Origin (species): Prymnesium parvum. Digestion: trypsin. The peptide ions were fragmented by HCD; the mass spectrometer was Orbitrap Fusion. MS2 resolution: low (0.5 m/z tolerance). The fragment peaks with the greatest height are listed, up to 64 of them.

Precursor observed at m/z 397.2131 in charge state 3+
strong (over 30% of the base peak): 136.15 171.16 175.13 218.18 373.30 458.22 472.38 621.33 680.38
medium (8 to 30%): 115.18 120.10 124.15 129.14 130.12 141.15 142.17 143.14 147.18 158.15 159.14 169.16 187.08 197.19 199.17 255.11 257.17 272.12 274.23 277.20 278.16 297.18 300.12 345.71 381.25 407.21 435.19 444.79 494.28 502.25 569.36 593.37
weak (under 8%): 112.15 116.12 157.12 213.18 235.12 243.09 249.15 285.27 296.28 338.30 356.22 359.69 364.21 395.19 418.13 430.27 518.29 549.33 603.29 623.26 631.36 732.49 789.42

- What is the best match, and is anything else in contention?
  GEDRYPVVVR
Certainty: very strong, 99%
Other candidates: nothing close

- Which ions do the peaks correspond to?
  175.13 is y1+; 274.23 is y2+; 373.30 is y3+; 472.38 is y4+; 569.36 is y5+; 285.27 is y5++; 732.49 is y6+; 444.79 is y7++; 297.18 is y7+++; 502.25 is y8++; 187.08 is b2+; 458.22 is b4+; 621.33 is b5+; 359.69 is b6++; 157.12 is y1-H2O+; 158.15 is y1-NH3+; 257.17 is y2-NH3+; 356.22 is y3-NH3+; 169.16 is b2-H2O+; 603.29 is b5-H2O+; 159.14 is a2+; 430.27 is a4+; 136.15 is Y immonium

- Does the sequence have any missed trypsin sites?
  Uncut after R4; total 1.

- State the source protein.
  Photosystem I reaction center subunit IV (AB1Y20_011473, A0AB34IG27), residues 69 to 78.

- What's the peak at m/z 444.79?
  The annotation at m/z 444.79 is y7++, which stands for the last 7 residues (RYPVVVR), charge 2+.